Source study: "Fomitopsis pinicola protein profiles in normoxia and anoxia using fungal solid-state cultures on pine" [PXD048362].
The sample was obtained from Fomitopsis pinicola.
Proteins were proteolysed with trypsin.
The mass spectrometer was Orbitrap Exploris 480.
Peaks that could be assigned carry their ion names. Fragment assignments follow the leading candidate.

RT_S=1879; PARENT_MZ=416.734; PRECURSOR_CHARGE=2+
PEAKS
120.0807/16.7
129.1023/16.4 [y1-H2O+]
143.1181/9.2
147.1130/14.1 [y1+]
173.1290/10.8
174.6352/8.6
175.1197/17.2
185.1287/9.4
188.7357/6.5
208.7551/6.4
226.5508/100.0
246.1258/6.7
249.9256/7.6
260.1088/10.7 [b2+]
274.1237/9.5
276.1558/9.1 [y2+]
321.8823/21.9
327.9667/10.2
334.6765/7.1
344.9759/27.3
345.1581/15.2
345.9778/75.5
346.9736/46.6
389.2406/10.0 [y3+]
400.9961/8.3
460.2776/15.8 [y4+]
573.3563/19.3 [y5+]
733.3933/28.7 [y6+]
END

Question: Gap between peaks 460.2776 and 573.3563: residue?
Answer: Taking the difference yields 113.0787, in agreement with leucine or isoleucine (L/I), residue mass 113.0841.

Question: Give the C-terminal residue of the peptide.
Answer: It is lysine (K).

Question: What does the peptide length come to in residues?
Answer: 7 residues long.

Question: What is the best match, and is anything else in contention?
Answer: VC(+57.02)LALEK (high, 99%)

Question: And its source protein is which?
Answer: Arylalcohol dehydrogenase (DAEQUDRAFT_680319, A0A165KRF3, Daedalea quercina), residues 270 to 276 (shared; other genes: 2).

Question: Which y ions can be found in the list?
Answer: y1, y2, y3, y4, y5 and y6.

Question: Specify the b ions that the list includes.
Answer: b2.

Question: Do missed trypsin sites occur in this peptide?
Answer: None present.